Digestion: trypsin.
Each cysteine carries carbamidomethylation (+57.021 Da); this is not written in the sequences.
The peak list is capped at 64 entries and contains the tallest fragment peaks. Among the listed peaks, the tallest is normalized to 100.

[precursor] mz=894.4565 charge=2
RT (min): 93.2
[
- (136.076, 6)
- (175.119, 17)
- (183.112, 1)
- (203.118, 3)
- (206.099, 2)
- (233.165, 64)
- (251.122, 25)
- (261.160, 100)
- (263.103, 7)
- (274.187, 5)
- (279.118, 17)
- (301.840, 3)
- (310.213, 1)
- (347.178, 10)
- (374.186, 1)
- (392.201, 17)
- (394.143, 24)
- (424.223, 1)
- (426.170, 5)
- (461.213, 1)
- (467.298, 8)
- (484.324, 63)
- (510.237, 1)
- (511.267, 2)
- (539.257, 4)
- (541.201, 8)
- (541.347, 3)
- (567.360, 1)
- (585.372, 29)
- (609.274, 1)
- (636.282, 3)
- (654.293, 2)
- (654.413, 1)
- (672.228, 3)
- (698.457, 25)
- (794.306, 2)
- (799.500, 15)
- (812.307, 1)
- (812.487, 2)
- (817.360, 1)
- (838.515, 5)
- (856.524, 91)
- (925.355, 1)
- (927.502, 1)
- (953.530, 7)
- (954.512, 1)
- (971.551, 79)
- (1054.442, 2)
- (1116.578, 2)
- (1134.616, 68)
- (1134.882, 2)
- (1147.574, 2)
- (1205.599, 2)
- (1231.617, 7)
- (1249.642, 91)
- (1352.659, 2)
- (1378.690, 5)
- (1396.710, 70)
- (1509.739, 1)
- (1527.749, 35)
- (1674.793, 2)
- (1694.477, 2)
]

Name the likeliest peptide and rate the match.
LFMFDYDGTLTPIVR - 99%

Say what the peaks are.
| m/z | ion |
|---|---|
| 136.076 | imm. Y |
| 175.119 | y1 |
| 233.165 | a2 |
| 251.122 | FM-CO internal |
| 261.160 | b2 |
| 263.103 | FD internal |
| 274.187 | y2 |
| 279.118 | FM internal |
| 310.213 | PIV internal |
| 374.186 | b3-H2O |
| 392.201 | b3 |
| 394.143 | MFD internal |
| 467.298 | y4-NH3 |
| 484.324 | y4 |
| 567.360 | y5-H2O |
| 585.372 | y5 |
| 636.282 | b5-H2O |
| 654.293 | b5 |
| 698.457 | y6 |
| 799.500 | y7 |
| 817.360 | b6 |
| 838.515 | y8-H2O |
| 856.524 | y8 |
| 971.551 | y9 |
| 1134.616 | y10 |
| 1249.642 | y11 |
| 1378.690 | y12-H2O |
| 1396.710 | y12 |
| 1509.739 | y13-H2O |
| 1527.749 | y13 |

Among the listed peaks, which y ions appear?
y1, y2, y4, y5, y6, y7, y8, y9, y10, y11, y12 and y13.